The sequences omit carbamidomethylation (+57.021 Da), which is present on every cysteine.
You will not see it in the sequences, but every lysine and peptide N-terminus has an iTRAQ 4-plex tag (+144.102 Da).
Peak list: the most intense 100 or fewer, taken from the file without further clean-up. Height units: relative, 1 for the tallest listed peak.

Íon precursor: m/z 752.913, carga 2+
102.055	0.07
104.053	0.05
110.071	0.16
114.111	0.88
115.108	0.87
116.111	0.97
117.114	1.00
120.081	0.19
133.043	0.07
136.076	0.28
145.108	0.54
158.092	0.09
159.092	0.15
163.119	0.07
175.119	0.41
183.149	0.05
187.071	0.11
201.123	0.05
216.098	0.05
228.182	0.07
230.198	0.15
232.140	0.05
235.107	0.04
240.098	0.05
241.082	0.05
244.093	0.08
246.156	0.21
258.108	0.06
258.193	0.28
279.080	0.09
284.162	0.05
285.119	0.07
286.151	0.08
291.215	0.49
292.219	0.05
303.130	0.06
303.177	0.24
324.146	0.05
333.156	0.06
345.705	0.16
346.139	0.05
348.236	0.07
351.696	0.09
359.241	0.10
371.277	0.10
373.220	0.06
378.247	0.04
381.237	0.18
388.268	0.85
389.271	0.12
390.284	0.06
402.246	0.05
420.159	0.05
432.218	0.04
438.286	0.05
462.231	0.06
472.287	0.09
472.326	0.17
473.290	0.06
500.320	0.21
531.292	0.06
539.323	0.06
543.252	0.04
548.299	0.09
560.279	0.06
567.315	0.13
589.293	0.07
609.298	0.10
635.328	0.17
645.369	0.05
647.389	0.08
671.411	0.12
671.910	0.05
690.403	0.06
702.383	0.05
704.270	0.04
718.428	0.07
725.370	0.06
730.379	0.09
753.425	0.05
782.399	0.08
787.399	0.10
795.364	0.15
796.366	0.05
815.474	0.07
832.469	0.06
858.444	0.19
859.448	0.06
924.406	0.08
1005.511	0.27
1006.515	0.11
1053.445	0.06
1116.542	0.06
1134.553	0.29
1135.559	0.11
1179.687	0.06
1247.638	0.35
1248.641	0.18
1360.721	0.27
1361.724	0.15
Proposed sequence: IIEFANIQEQR
Conf.: 0.99
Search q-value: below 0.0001 | Protein: Meiosis-specific nuclear structural protein 1 (Mns1, Q61884) | Residues: 270-280 | Taxon: Mus musculus
Annotation: 175.119 [y1 +R] | 303.177 [y2 +Q] | 432.218 [y3 +E] | 560.279 [y4 +Q] | 787.399 [y6 +NI] | 858.444 [y7 +A] | 1005.511 [y8 +F] | 1134.553 [y9 +E] | 1247.638 [y10 +I] | 258.193 [b1 +I] | 371.277 [b2 +I] | 500.320 [b3 +E] | 647.389 [b4 +F] | 718.428 [b5 +A] | 832.469 [b6 +N] | 158.092 [y1-NH3] | 286.151 [y2-NH3] | 543.252 [y4-NH3] | 1116.542 [y9-H2O] | 230.198 [a1] | 472.326 [a3] | 333.156 [int FAN] | 102.055 [imm(E)] | 120.081 [imm(F)] | 145.108 [tag ion] | 114.111 [reporter] | 115.108 [reporter] | 116.111 [reporter] | 117.114 [reporter] | 859.448 [y7 M+1] | 1006.515 [y8 M+1] | 1135.559 [y9 M+1] | 1248.641 [y10 M+1]

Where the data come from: The sample was obtained from Mus musculus. The peptides come from proteins digested with trypsin. Source instrument: Q Exactive.